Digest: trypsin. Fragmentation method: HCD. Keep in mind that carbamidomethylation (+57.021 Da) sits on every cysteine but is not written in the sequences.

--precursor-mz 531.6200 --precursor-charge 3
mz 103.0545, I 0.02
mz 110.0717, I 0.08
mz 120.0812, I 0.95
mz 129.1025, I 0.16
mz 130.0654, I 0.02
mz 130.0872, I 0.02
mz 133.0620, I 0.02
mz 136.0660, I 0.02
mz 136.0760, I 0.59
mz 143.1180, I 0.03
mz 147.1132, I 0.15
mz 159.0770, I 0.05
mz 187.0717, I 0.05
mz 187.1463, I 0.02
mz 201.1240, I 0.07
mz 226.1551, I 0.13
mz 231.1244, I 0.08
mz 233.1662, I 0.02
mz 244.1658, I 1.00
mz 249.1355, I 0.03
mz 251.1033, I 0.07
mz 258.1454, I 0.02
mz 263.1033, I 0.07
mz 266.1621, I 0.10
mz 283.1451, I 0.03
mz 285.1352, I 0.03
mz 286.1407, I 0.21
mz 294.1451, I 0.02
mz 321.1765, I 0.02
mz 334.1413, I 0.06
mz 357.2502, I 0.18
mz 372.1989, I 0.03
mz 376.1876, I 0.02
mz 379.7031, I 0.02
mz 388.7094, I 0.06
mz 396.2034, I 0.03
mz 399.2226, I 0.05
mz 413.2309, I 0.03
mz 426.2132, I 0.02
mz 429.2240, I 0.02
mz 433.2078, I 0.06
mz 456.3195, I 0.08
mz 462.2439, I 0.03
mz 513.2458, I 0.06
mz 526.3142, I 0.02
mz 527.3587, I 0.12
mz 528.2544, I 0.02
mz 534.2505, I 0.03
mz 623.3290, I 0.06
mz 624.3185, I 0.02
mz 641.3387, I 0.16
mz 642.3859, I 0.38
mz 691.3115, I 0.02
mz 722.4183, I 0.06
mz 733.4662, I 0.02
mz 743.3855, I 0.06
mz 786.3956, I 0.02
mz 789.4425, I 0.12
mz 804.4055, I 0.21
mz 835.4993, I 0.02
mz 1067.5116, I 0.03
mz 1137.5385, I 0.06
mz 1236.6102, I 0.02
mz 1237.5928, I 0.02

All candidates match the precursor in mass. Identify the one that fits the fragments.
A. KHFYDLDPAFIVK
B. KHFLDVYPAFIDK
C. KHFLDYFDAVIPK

Select C (KHFLDYFDAVIPK).

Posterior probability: 0.99
Interpreted peaks: {"110.07": "immonium H", "120.08": "immonium F", "129.10": "y1-18", "130.09": "y1-17", "136.08": "immonium Y", "147.11": "y1", "159.08": "internal DA-28", "187.07": "internal DA", "226.16": "y2-18", "244.17": "y2", "249.14": "b2-17", "263.10": "internal FD", "266.16": "b2", "285.14": "internal HF", "286.14": "internal DAV", "321.18": "b5^2", "334.14": "internal FDA", "357.25": "y3", "376.19": "internal FLD", "396.20": "b3-17", "399.22": "internal DAVI", "413.23": "b3", "433.21": "internal FDAV", "456.32": "y4", "513.25": "internal HFLD", "526.31": "b4", "527.36": "y5", "623.33": "b5-18", "624.32": "b5-17", "641.34": "b5", "642.39": "y6", "786.40": "b6-18", "804.41": "b6", "1137.54": "b9", "1236.61": "b10"}